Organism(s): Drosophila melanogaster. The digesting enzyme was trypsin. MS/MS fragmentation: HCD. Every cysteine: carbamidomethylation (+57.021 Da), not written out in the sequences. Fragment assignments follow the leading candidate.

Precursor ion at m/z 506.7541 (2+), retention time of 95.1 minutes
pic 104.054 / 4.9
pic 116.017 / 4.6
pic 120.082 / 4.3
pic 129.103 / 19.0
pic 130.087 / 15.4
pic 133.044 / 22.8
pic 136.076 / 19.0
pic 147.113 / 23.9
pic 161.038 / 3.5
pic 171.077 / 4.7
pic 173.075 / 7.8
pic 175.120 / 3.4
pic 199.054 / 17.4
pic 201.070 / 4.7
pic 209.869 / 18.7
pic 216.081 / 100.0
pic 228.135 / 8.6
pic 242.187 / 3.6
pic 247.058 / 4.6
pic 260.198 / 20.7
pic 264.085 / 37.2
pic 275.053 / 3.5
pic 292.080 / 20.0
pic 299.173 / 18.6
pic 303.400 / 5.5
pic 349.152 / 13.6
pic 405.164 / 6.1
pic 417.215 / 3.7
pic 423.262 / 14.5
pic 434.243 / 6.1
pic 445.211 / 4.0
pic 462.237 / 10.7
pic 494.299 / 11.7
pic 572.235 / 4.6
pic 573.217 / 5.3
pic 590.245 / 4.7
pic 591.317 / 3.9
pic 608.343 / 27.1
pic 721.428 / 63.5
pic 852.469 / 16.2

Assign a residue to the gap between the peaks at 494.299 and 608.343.
For a gap of 114.044, the match is asparagine (N), with residue mass 114.043.

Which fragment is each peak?
104.054 is imm M | 129.103 is y1-H2O | 130.087 is y1-NH3 | 133.044 is a1 | 136.076 is imm Y | 147.113 is y1 | 228.135 is internal-LN | 242.187 is y2-H2O | 260.198 is y2 | 264.085 is a2 | 292.080 is b2 | 299.173 is internal-LNA | 349.152 is internal-NAY | 405.164 is b3 | 423.262 is y3 | 462.237 is internal-LNAY | 494.299 is y4 | 572.235 is b5-H2O | 573.217 is b5-NH3 | 590.245 is b5 | 591.317 is y5-NH3 | 608.343 is y5 | 721.428 is y6 | 852.469 is y7

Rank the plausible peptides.
CMLNAYLK (prob. 0.99)